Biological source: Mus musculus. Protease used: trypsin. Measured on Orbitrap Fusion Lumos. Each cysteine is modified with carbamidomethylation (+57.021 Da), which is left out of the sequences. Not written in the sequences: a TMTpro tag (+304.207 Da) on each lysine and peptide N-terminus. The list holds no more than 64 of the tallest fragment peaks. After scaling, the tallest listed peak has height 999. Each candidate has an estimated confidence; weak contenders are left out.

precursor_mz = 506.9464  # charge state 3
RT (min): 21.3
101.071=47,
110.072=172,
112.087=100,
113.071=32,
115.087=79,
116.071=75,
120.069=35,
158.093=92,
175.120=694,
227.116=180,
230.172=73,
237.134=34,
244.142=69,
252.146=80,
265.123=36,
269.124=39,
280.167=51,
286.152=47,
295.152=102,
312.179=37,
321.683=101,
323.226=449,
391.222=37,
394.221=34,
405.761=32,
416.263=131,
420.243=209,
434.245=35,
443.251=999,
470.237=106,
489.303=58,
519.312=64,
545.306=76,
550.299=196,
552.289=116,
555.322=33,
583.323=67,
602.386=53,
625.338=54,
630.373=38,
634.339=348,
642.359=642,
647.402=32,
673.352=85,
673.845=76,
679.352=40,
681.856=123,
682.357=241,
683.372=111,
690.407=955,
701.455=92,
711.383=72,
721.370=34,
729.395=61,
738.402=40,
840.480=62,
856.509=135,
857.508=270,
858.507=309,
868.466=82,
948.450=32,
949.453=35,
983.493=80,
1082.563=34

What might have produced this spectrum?
DVDSRPEIQR
Estimated confidence: very high

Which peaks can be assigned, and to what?
175.120: y1, 416.263: y3, 545.306: y4, 642.359: y5, 321.683: y5(2+), 443.251: y7(2+), 550.299: y9(2+), 420.243: b1, 519.312: b2, 634.339: b3, 721.370: b4, 552.289: b7(2+), 158.093: y1-NH3, 286.152: y2-NH3, 625.338: y5-NH3, 391.222: y6-NH3(2+), 868.466: y7-NH3, 434.245: y7-H2O(2+), 983.493: y8-NH3, 1082.563: y9-NH3, 244.142: SR internal, 470.237: SRPE internal, 101.071: imm. Q, 112.087: imm. R-NH3

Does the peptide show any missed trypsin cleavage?
None present.

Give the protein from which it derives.
CKLF-like MARVEL transmembrane domain-containing protein 4 (Cmtm4, Q8CJ61), residues 196 to 205.

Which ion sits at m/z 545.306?
That's y4 at m/z 545.306, in other words the last 4 residues (EIQR), charge 1+.

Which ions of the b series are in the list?
b1, b2, b3, b4 and b7.